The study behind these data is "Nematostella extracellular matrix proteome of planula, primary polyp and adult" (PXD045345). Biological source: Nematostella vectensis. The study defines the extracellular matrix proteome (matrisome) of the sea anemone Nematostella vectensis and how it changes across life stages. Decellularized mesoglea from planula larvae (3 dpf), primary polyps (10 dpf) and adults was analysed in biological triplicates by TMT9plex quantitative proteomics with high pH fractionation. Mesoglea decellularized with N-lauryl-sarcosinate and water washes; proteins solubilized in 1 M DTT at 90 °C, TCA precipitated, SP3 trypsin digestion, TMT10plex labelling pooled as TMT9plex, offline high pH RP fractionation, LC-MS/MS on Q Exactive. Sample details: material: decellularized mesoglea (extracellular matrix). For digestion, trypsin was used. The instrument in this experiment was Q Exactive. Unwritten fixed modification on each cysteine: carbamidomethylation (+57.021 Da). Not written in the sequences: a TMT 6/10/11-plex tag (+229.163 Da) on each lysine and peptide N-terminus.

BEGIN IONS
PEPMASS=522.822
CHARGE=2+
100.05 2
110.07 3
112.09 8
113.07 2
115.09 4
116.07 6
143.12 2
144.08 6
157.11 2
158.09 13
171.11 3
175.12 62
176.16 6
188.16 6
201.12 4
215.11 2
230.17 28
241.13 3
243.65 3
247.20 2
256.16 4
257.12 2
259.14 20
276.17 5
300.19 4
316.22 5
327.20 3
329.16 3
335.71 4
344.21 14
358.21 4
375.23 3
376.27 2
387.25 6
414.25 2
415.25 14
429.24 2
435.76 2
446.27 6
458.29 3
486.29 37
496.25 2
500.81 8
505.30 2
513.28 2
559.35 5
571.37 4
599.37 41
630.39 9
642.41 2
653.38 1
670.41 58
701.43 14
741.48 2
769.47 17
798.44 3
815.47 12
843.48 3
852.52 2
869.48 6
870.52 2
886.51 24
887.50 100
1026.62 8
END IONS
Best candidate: NAAIAVTR (0.99)
PTMs: only the fixed ones; Elemental formula: C42[13C]4H82N13[15N]O13; Monoisotopic mass: 1043.6290 Da; Explained intensity: 64%; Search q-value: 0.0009; Observed mass: 1043.629 Da; Order not shown by the fragments: none
Peak labels: 175.12 = y1 | 670.41 = b5 | 599.37 = b4 | 486.29 = b3 | 230.17 = intact tag | 259.14 = y2-NH3 | 769.47 = b6 | 344.21 = b1 | 701.43 = y7 | 415.25 = b2 | 158.09 = y1-NH3 | 630.39 = y6 | 112.09 = immonium R-NH3 | 387.25 = a2 | 446.27 = y4 | 276.17 = y2 | 316.22 = a1 | 559.35 = y5 | 571.37 = a4 | 256.16 = internal AAI | 358.21 = y3-NH3 | 201.12 = internal VT | 458.29 = a3 | 327.20 = internal AAIA | 375.23 = y3 | 171.11 = internal AV | 429.24 = y4-NH3 | 870.52 = b7 | 642.41 = a5 | 157.11 = y1-H2O | 741.48 = a6 | 143.12 = internal AV-CO | 653.38 = b5-NH3